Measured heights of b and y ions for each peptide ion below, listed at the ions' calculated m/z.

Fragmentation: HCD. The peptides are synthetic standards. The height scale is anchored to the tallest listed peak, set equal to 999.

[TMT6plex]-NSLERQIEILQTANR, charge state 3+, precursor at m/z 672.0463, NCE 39
175.119 (699) y1 | 289.162 (80) y2
344.213 (160) b1 | 360.199 (160) y3
415.240 (440) b5²⁺ | 431.245 (250) b2
461.247 (240) y4 | 479.269 (160) b6²⁺
535.811 (80) b7²⁺ | 544.329 (380) b3
589.305 (300) y5 | 600.333 (999) b8²⁺
656.875 (789) b9²⁺ | 671.383 (480) y11²⁺
673.372 (420) b4 | 702.389 (500) y6
713.417 (559) b10²⁺ | 735.905 (50) y12²⁺
777.446 (410) b11²⁺ | 792.447 (50) y13²⁺
815.473 (360) y7 | 827.970 (160) b12²⁺
829.473 (70) b5 | 835.963 (110) y14²⁺
863.488 (40) b13²⁺ | 920.510 (220) b14²⁺
944.516 (360) y8 | 1057.600 (170) y9
1185.659 (130) y10 | 1199.658 (50) b8

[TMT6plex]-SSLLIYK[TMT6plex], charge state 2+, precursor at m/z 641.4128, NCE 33
317.202 (500) b1 | 376.276 (679) y1
404.234 (430) b2 | 517.318 (679) b3
539.339 (999) y2 | 630.402 (809) b4
652.423 (539) y3 | 743.486 (470) b5
765.507 (310) y4 | 878.591 (100) y5
906.550 (130) b6 | 965.623 (140) y6

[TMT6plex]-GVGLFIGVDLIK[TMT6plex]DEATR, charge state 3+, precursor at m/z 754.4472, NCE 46
175.119 (529) y1 | 276.167 (70) y2
287.192 (460) b1 | 347.204 (300) y3
386.260 (320) b2 | 443.282 (779) b3
474.769 (20) y6²⁺ | 476.246 (779) y4
531.311 (20) y7²⁺ | 556.366 (999) b4
587.853 (130) y8²⁺ | 591.273 (150) y5
645.367 (50) y9²⁺ | 703.434 (829) b5
723.412 (20) y11²⁺ | 816.518 (170) b6
853.488 (30) y13²⁺ | 873.540 (240) b7
948.531 (60) y6 | 972.608 (60) b8
1061.615 (50) y7 | 1087.635 (200) b9
1174.699 (110) y8 | 1200.719 (30) b10
1289.726 (70) y9 | 1388.795 (20) y10
1445.816 (110) y11 | 1558.900 (20) y12

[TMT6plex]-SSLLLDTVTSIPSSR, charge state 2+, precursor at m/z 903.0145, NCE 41
175.119 (480) y1 | 262.151 (110) y2
317.202 (450) b1 | 349.183 (40) y3
404.234 (899) b2 | 446.236 (759) y4
517.318 (999) b3 | 559.320 (160) y5
630.402 (919) b4 | 646.352 (140) y6
701.401 (20) y13²⁺ | 743.486 (320) b5
747.400 (150) y7 | 846.468 (120) y8
858.513 (709) b6 | 947.516 (759) y9
959.561 (270) b7 | 1058.630 (90) b8
1062.543 (200) y10 | 1159.677 (50) b9
1175.627 (190) y11 | 1246.709 (20) b10
1288.711 (130) y12 | 1401.795 (40) y13
1488.827 (60) y14

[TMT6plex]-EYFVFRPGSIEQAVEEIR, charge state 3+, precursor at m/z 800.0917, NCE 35
175.119 (569) y1 | 288.203 (999) y2
359.213 (290) b1 | 417.246 (170) y3
522.276 (230) b2 | 536.295 (330) b6²⁺
546.288 (80) y4 | 613.332 (20) b8²⁺
645.357 (70) y5 | 656.848 (80) b9²⁺
664.346 (80) y12²⁺ | 669.345 (370) b3
713.390 (120) b10²⁺ | 716.394 (150) y6
742.397 (50) y13²⁺ | 768.413 (410) b4
777.911 (270) b11²⁺ | 815.931 (50) y14²⁺
841.941 (290) b12²⁺ | 844.452 (220) y7
865.465 (50) y15²⁺ | 877.459 (400) b13²⁺
915.481 (160) b5 | 926.993 (290) b14²⁺
938.999 (100) y16²⁺ | 973.495 (190) y8
991.515 (480) b15²⁺ | 1020.531 (270) y17²⁺
1056.036 (679) b16²⁺ | 1071.583 (50) b6
1086.579 (120) y9 | 1112.578 (140) b17²⁺
1173.611 (70) y10 | 1230.632 (80) y11
1327.685 (639) y12

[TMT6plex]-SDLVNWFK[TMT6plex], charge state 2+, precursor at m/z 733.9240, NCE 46
317.202 (90) b1 | 376.276 (180) y1
432.229 (999) b2 | 518.313 (20) y6²⁺
523.344 (130) y2 | 545.313 (350) b3
644.382 (160) b4 | 709.423 (60) y3
758.425 (160) b5 | 823.466 (40) y4
944.504 (20) b6

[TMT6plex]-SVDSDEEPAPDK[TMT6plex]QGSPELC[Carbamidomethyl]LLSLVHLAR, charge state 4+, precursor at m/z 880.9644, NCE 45
175.119 (340) y1 | 246.156 (120) y2
248.653 (80) y4²⁺ | 298.187 (20) y5²⁺
317.202 (230) b1 | 359.240 (120) y3
398.245 (20) y7²⁺ | 416.271 (180) b2
496.299 (240) y4 | 531.298 (579) b3
595.367 (210) y5 | 618.330 (150) b4
708.452 (150) y6 | 733.357 (999) b5
795.484 (440) y7 | 862.399 (559) b6
864.938 (40) b12²⁺ | 908.568 (290) y8
928.968 (30) b13²⁺ | 957.478 (50) b14²⁺
991.442 (609) b7 | 1000.994 (50) b15²⁺
1021.652 (130) y9 | 1088.495 (70) b8
1114.042 (30) b17²⁺ | 1159.532 (80) b9
1181.682 (140) y10 | 1294.766 (50) y11
1371.611 (30) b11 | 1520.862 (30) y13

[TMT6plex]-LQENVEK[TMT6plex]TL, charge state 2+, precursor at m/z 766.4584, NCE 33
132.102 (110) y1 | 343.254 (999) b1
471.313 (490) b2 | 531.306 (40) y7²⁺
590.407 (519) y3 | 595.335 (50) y8²⁺
600.355 (420) b3 | 650.387 (899) b7²⁺
700.911 (799) b8²⁺ | 719.450 (330) y4
813.467 (250) b5 | 818.518 (160) y5
932.561 (270) y6 | 942.509 (300) b6
1061.604 (220) y7 | 1189.663 (380) y8

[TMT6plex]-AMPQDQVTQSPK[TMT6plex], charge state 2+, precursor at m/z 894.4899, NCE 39
301.207 (999) b1 | 376.276 (240) y1
432.248 (809) b2 | 473.328 (969) y2
560.361 (320) y3 | 657.359 (90) b4
678.870 (30) y10²⁺ | 688.419 (120) y4
772.386 (460) b5 | 789.467 (300) y5
888.535 (90) y6 | 900.445 (230) b6
999.513 (120) b7 | 1016.594 (60) y7
1100.561 (40) b8 | 1131.621 (40) y8
1228.619 (40) b9 | 1259.679 (20) y9
1315.651 (30) b10 | 1356.732 (50) y10

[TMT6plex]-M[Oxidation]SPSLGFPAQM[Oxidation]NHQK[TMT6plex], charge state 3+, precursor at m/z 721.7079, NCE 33
321.200 (413) y3²⁺ | 376.276 (896) y1
377.206 (207) b1 | 378.222 (207) y4²⁺
451.739 (172) y5²⁺ | 464.238 (138) b2
504.334 (999) y2 | 515.769 (69) y6²⁺
551.287 (69) y7²⁺ | 561.290 (34) b3
599.814 (758) y8²⁺ | 641.393 (448) y3
648.322 (138) b4 | 701.859 (69) y10²⁺
755.436 (620) y4 | 761.406 (172) b5
818.428 (586) b6 | 850.443 (103) y13²⁺
965.496 (517) b7 | 1030.530 (34) y6
1101.567 (34) y7 | 1133.586 (69) b9
1198.620 (138) y8

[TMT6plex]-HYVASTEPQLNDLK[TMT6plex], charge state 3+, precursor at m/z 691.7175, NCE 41
184.118 (10) b1²⁺ | 265.650 (110) b2²⁺
315.184 (230) b3²⁺ | 350.703 (240) b4²⁺
367.229 (889) b1 | 376.276 (829) y1
394.219 (30) b5²⁺ | 444.742 (10) b6²⁺
489.360 (799) y2 | 509.264 (10) b7²⁺
528.816 (20) y7²⁺ | 530.292 (999) b2
604.387 (290) y3 | 629.361 (659) b3
700.398 (509) b4 | 718.430 (450) y4
787.430 (170) b5 | 831.514 (280) y5
888.478 (70) b6 | 959.572 (50) y6
1017.520 (160) b7 | 1056.625 (80) y7

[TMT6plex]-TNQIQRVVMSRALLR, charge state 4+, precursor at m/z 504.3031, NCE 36
175.119 (999) y1 | 288.203 (194) y2
331.218 (153) b1 | 401.287 (194) y3
423.753 (83) y7²⁺ | 443.603 (69) y11³⁺
445.261 (333) b2 | 472.324 (416) y4
473.287 (208) y8²⁺ | 485.785 (305) b6²⁺
514.963 (347) b11³⁺ | 522.821 (291) y9²⁺
523.984 (42) y13³⁺ | 535.319 (166) b7²⁺
538.642 (69) b12³⁺ | 561.998 (139) y14³⁺
573.319 (777) b3 | 576.336 (347) b13³⁺
584.854 (416) b8²⁺ | 614.031 (444) b14³⁺
650.374 (153) b9²⁺ | 686.403 (139) b4
693.890 (97) b10²⁺

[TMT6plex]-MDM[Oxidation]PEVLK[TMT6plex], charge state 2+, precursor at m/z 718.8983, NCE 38
361.211 (210) b1 | 376.276 (420) y1
407.765 (10) y5²⁺ | 476.238 (999) b2
489.360 (260) y2 | 588.428 (180) y3
623.273 (100) b3 | 717.471 (40) y4
814.524 (360) y5 | 849.368 (30) b5
948.437 (40) b6 | 961.559 (30) y6
1061.521 (20) b7